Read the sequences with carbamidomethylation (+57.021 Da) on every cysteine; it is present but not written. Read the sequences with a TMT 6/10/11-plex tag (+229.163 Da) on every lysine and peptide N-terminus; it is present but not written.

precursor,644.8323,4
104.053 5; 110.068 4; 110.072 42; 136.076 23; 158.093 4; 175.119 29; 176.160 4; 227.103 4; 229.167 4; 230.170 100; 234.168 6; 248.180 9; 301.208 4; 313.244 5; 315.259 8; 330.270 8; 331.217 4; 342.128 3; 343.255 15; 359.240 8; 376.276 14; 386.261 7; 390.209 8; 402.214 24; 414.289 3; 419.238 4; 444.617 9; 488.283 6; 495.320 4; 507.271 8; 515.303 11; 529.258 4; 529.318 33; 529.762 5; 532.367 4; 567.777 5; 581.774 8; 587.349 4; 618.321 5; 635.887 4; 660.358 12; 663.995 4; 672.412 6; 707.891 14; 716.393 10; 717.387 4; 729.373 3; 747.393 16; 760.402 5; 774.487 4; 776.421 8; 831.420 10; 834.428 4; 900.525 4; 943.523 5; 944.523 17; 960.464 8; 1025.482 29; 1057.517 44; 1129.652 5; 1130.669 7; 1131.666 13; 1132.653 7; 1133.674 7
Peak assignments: y1 175.12, y3 359.24, y4 488.28, y5 587.35, y6 716.39, y7 831.42, y8 960.46, y9 1057.52, y9++ 529.26, y10++ 707.89, y11++ 776.42, b1 301.21, b2 414.29, b3 529.32, b4 660.36, b5 747.39, b7 1025.48, b8++ 581.77, b9++ 760.40, b9+++ 507.27, b13+++ 664.00, y1-NH3 158.09, b5-H2O 729.37, int(PE) 227.10, int(PED) 342.13, int(HK) 495.32, M immonium 104.05, H immonium 110.07, Y immonium 136.08, tag ion 230.17, y9++ iso1 529.76
Top hit: ALDMSYDHKPEDEVELAR - 0.99
Modified residues: only the fixed ones
Formula: C106[13C]8H180N26[15N]2O37S
Calculated mass: 2575.2994 Da
Precursor mass error: +0.3 ppm
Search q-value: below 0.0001
Protein: Protein phosphatase 1G (Ppm1g, F1LNI5)
Location: 356-373
Residues whose order the peaks leave open: Y6-D7, L16-A17

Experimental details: Sample: Rattus norvegicus. Sample conditions: strain: INS-1E; material: cell lysate; medium: Krebs-Ringer bicarbonate HEPES buffer; multiplexed conditions: high glucose 16.7 mM and low glucose 2.5 mM at 5, 30 and 60 min. Proteins were subjected to digestion with trypsin. Instrument | LTQ Orbitrap Elite.